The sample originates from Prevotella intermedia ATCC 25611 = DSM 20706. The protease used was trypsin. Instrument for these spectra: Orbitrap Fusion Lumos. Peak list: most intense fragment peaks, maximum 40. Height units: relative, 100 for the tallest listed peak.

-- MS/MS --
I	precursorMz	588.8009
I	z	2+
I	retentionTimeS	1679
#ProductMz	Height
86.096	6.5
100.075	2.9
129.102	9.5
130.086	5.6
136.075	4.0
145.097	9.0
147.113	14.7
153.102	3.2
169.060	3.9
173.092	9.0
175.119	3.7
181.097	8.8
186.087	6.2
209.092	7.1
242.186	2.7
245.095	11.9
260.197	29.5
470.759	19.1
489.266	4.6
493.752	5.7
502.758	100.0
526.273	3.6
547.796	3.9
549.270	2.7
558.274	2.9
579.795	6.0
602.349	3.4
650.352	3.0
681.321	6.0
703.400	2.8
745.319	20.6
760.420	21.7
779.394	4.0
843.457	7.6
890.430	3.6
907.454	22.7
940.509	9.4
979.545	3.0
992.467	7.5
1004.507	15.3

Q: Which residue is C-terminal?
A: Lysine [K].

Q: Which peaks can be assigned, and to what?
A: y9++ = 502.758; y2 = 260.197; y8 = 907.454; y7 = 760.420; y9-CH4SO++ = 470.759; y9 = 1004.507; y1 = 147.113; int(PM[Oxidation]) = 245.095; y1-H2O = 129.102; y9-CH4SO = 940.509; a2 = 145.097; b2 = 173.092; y8-CH4SO = 843.457; imm L/I = 86.096; precursor-H2O++ = 579.795; y9-H2O++ = 493.752; y1-NH3 = 130.086; y4 = 489.266; y8-NH3 = 890.430; y5 = 602.349; y6 = 703.400; y2-H2O = 242.186

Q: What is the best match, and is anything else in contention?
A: ATPM[Oxidation]GTINDLK
Chance of being right: 0.99

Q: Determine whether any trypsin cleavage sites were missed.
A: Missed sites: 0.

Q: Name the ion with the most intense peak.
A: m/z 502.758 = y9++; the last 9 residues (PMGTINDLK), charge 2+.